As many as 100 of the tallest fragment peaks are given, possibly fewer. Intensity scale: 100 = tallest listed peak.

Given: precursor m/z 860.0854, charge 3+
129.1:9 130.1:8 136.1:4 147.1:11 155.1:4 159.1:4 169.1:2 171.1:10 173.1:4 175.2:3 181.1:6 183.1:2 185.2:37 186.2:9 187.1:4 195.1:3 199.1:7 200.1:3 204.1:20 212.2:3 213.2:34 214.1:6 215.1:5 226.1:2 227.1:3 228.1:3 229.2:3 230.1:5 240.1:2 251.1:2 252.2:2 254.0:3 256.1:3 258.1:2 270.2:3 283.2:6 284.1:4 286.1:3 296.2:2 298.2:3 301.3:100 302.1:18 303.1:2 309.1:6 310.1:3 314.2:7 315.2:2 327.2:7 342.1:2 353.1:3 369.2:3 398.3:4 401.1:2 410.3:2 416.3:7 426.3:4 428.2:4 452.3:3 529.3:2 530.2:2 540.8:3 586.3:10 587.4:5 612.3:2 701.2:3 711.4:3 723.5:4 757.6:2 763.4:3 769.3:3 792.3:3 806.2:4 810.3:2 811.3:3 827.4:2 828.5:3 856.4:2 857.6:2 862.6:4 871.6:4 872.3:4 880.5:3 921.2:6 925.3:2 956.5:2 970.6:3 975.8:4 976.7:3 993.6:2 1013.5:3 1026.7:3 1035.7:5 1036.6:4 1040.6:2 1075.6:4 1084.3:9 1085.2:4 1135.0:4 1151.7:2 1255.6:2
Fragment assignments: 147.1 [y1 +K], 204.1 [y2 +G], 301.3 [y3 +P], 416.3 [y4 +D], 529.3 [y5 +L], 586.3 [y6 +G], 213.2 [b2 +VL], 314.2 [b3 +T], 129.1 [y1-H2O], 283.2 [y3-H2O], 956.5 [y9-H3PO4], 296.2 [b3-H2O], 185.2 [a2], 1084.3 [y20-H3PO4^2 or y19^2], 159.1 [imm. W], 587.4 [y6 iso1]
Rank 1: VLTPTQVMNRPSSIS[+79.9663]WDGLDPGK
Confidence: 65%
Competing matches: VLTPTQVMNRPSS[+79.9663]ISWDGLDPGK 20%; VLTPTQVMNRPS[+79.9663]SISWDGLDPGK 10%
The site of the modification is ambiguous.
Protein match: Phosphatidylethanolamine-binding protein 1 (Pebp1, P70296); Location: 40-62; Protein's organism: Mus musculus; Precursor neutral mass: 2577.234 Da

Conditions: This sample is of Mus musculus origin. The spectra were recorded on Orbitrap Fusion Lumos. Fragments were measured at unit resolution, so match them within 0.5 m/z.